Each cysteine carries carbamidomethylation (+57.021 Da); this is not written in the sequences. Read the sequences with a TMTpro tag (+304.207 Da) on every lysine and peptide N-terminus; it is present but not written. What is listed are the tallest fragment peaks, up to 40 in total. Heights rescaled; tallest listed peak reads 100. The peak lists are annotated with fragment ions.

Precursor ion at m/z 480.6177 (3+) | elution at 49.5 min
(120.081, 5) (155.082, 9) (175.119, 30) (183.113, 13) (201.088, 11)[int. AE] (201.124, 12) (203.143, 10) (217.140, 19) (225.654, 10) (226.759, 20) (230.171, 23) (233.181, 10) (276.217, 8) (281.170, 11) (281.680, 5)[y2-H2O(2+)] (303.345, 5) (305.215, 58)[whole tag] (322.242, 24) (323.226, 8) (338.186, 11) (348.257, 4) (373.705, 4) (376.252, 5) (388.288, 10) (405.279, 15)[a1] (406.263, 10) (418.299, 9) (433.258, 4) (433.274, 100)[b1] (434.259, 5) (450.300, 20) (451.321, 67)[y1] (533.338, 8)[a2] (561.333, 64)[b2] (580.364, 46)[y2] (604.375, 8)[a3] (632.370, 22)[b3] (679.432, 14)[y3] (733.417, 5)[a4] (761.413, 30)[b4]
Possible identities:
#1 QQAEVEK: 99%
Mods: only the fixed ones
Elemental formula: C50[13C]14H108N12[15N]4O20
Monoisotopic mass: 1438.8277 Da
Bonds covered: 6 of 6
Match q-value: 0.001
Protein match: ATP-dependent clpX-like chaperone, mitochondrial (Clpx, Q5U2U0)
Position in protein: 211-217
Protein's organism: Rattus norvegicus
Order taken from the database: none

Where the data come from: The sample is from Rattus norvegicus. The sample: material: whole brain. Proteins were digested with trypsin. How were the spectra acquired? On Orbitrap Fusion, using HCD.